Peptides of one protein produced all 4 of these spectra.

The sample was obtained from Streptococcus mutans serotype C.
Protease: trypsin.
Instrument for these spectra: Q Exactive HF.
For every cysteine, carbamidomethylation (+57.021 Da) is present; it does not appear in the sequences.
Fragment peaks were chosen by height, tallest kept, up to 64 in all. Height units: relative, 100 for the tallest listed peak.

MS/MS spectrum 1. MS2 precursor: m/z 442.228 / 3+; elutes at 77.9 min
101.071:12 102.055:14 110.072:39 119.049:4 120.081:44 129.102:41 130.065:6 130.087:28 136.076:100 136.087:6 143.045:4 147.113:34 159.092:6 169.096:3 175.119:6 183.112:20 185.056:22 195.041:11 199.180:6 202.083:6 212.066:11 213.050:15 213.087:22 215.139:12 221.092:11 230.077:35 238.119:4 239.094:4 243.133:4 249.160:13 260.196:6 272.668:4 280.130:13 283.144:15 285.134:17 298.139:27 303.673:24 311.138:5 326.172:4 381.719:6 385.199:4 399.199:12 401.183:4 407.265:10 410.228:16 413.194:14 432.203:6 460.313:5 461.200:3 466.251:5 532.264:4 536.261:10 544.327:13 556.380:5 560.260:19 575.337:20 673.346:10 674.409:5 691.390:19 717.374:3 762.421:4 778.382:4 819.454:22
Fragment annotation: y1 147.113, y2 260.196, y3 407.265, y4 544.327, y4(2+) 272.668, y5 691.390, y6 762.421, y6(2+) 381.719, y7 819.454, y7(2+) 410.228, b2 230.077, y1-H2O 129.102, y1-NH3 130.087, b2-H2O 212.066, b2-NH3 213.050, a2 202.083, YG internal 221.092, FH internal 285.134, GAFH internal 413.194, FHF internal 432.203, H immonium 110.072, F immonium 120.081, Y immonium 136.076
What it could be:
1. DNLYGAFHFIK (near certain)

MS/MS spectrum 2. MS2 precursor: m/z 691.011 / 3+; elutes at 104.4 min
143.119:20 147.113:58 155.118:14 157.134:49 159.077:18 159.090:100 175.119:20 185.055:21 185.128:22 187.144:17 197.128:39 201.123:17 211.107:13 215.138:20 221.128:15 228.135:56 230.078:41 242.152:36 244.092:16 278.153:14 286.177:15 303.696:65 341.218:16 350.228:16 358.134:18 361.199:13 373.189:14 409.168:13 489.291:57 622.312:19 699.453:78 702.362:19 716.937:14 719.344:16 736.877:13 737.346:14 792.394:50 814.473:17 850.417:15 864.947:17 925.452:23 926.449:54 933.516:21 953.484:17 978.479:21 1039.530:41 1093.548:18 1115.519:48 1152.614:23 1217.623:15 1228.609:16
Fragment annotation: y1 147.113, y6 622.312, y7 737.346, y8 850.417, y9 978.479, y10 1115.519, y11 1228.609, y13(2+) 736.877, b2 230.078, b3 358.134, b9 1093.548, y14-NH3(2+) 792.394, LQM internal 373.189
What it could be:
1. DNQLQMILHQLDSASTEK (near certain)

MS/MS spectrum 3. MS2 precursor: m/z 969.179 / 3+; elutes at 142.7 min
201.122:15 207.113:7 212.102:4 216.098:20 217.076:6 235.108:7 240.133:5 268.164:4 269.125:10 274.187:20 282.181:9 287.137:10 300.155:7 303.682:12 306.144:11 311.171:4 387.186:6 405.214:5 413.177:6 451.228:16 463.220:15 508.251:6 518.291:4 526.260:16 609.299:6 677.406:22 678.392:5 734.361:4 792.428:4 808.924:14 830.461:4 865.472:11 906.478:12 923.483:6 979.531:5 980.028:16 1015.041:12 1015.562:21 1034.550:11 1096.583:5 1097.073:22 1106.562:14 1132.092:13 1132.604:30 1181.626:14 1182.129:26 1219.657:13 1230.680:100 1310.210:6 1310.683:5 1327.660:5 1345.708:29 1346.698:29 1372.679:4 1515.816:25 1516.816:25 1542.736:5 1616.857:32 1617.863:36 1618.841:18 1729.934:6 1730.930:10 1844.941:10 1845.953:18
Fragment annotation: y3 451.228, y5 677.406, y6 792.428, y7 906.478, y8 1034.550, y10 1230.680, y11 1345.708, y13 1515.816, y14 1616.857, y14(2+) 808.924, y15 1729.934, y15(2+) 865.472, y16 1844.941, y17(2+) 979.531, y18(2+) 1015.041, y19(2+) 1096.583, y20(2+) 1132.092, y21(2+) 1181.626, y24(2+) 1310.210, b3 216.098, b4 287.137, b4-H2O 269.125, b6-H2O 413.177, b7-H2O 526.260, b23-NH3(2+) 1106.562, b25-NH3(2+) 1219.657, SL internal 201.122, AY-CO internal 207.113, AY internal 235.108, ALD internal 300.155, AYA internal 306.144, DITG internal 387.186, VAYA internal 405.214, YALD internal 463.220, y20(2+) isotope 1132.604, y21(2+) isotope 1182.129, y13 isotope 1516.816, y14 isotope 1617.863, y15 isotope 1730.930, y16 isotope 1845.953
What it could be:
1. GSAAGSLVAYALDITGIDPVKNDLLFER (near certain)

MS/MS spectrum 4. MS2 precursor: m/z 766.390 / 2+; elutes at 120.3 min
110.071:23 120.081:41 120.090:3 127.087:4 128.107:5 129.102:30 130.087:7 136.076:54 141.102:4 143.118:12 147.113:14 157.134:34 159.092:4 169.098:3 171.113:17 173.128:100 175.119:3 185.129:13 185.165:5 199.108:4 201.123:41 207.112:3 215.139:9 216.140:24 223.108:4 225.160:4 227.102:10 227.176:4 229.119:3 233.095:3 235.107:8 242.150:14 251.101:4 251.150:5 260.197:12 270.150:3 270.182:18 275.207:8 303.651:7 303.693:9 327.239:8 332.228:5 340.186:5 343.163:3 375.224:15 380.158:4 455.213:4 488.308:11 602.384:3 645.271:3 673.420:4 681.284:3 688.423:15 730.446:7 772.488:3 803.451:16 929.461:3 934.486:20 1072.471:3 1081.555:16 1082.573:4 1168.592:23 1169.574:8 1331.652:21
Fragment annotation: y1 147.113, y2 260.197, y3 375.224, y4 488.308, y6 688.423, y7 803.451, y8 934.486, y9 1081.555, y10 1168.592, y11 1331.652, b2 201.123, y1-H2O 129.102, y1-NH3 130.087, a2 173.128, SF-CO internal 207.112, YS-CO internal 223.108, LI internal 227.176, ID internal 229.119, SF internal 235.107, YS internal 251.101, F immonium 120.081, Y immonium 136.076
What it could be:
1. TVYSFMDSLIDLK (near certain)

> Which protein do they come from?
DNA polymerase III subunit alpha (IGS65_002345, A0AAX1K3L9).

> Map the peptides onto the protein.
TVYSFMDSLIDLK (9-21), DNLYGAFHFIK (41-51), GSAAGSLVAYALDITGIDPVKNDLLFER (302-329), DNQLQMILHQLDSASTEK (952-969).

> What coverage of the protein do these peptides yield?
Sequence coverage: 70/1034 residues, 7%.